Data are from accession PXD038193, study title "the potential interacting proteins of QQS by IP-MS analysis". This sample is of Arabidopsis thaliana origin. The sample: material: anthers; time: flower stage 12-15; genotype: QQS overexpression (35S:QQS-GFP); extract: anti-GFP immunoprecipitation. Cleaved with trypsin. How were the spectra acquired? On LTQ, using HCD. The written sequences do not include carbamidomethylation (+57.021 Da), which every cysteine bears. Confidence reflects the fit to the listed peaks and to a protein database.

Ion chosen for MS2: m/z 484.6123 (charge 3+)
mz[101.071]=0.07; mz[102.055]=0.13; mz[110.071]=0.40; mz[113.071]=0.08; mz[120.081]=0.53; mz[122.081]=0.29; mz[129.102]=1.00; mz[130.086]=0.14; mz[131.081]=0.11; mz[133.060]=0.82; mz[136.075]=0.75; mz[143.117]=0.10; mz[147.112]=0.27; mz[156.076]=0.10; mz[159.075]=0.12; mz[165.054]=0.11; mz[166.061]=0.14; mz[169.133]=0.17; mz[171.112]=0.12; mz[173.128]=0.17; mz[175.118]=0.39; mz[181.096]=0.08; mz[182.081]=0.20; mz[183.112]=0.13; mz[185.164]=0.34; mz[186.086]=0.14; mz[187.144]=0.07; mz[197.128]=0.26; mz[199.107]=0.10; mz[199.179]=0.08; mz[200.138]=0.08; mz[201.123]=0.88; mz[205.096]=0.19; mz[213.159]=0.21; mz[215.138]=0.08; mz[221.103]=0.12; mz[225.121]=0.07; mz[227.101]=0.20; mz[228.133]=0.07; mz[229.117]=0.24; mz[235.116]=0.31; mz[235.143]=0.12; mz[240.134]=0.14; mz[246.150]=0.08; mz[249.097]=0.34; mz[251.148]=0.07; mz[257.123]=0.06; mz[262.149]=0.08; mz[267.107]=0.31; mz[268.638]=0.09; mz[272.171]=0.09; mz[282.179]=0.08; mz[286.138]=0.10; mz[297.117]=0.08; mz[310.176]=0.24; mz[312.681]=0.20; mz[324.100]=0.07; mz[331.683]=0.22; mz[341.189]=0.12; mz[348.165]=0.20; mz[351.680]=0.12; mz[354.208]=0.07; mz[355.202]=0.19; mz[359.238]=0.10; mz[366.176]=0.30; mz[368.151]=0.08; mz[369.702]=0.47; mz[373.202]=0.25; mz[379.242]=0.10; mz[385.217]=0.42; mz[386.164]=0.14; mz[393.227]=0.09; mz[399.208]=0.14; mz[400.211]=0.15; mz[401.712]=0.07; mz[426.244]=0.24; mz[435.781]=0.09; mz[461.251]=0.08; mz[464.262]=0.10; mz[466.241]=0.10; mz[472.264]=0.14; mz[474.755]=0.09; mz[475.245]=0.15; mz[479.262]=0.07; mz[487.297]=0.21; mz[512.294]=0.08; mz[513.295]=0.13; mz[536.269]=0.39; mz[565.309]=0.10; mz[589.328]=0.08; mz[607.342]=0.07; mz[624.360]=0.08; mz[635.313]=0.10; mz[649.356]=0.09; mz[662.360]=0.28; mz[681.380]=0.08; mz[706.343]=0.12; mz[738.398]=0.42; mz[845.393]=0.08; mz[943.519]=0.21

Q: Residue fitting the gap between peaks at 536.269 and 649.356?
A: Measured gap 113.087 versus residue mass 113.084: a match to leucine or isoleucine (L/I).

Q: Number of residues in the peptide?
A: Residue count: 12.

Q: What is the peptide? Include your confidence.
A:
1. EHVIKPVIPEKY (confidence 0.99)

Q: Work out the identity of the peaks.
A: 102.06 [a1], 110.07 [imm H], 136.08 [imm Y], 182.08 [y1], 240.13 [b4 2+], 249.10 [b2-H2O], 267.11 [b2], 268.64 [y4 2+], 310.18 [y2], 348.17 [b3-H2O], 366.18 [b3], 461.25 [b4-H2O], 479.26 [b4], 536.27 [y4], 649.36 [y5]